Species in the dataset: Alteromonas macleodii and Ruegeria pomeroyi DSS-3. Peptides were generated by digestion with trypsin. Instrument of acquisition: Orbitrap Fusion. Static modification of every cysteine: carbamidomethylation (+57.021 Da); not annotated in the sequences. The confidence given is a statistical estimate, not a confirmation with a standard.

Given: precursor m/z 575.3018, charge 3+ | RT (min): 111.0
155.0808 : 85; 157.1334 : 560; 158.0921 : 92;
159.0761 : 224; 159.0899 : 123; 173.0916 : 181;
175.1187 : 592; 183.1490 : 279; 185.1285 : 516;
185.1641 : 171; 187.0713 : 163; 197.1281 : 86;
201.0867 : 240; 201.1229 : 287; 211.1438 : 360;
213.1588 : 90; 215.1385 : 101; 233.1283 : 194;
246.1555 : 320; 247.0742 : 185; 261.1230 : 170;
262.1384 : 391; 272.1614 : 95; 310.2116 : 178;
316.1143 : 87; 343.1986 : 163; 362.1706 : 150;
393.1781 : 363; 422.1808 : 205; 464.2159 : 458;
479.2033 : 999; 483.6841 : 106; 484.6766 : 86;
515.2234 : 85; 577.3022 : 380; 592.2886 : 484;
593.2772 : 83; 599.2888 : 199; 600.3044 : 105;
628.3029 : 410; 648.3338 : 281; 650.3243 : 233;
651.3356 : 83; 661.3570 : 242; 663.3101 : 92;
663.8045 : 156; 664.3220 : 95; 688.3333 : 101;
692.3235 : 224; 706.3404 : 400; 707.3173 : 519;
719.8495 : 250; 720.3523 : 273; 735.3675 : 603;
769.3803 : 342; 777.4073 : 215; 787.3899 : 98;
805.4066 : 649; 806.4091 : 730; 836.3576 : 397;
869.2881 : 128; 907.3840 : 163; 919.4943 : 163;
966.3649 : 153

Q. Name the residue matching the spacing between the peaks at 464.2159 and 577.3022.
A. Here the gap is 113.0863, a match for leucine or isoleucine (L/I) with its residue mass of 113.0841.

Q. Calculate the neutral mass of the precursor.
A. 1722.884 Da = 3 × (m/z − 1.00728).

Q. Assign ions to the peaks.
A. [(262.14, "y(2)"), (393.18, "y(3)"), (464.22, "y(4)"), (577.30, "y(5)"), (648.33, "y(6)"), (735.37, "y(7)"), (806.41, "y(8)"), (919.49, "y(9)"), (211.14, "b(2)"), (706.34, "b(7)"), (805.41, "b(8)"), (688.33, "b(7)-H2O"), (787.39, "b(8)-H2O"), (183.15, "a(2)"), (777.41, "a(8)"), (272.16, "LAS internal"), (343.20, "LASA internal"), (362.17, "PYT internal")]

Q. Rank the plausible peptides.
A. IPYTSSGVLASALAMDK
Probability: 0.99
Probable co-eluting peptide: MDGSLIEAAEDLGCSR [z=3] - y(1) 175.12, b(2) 247.07, y(3) 422.18, y(4) 479.20, y(5) 592.29, y(7) 836.36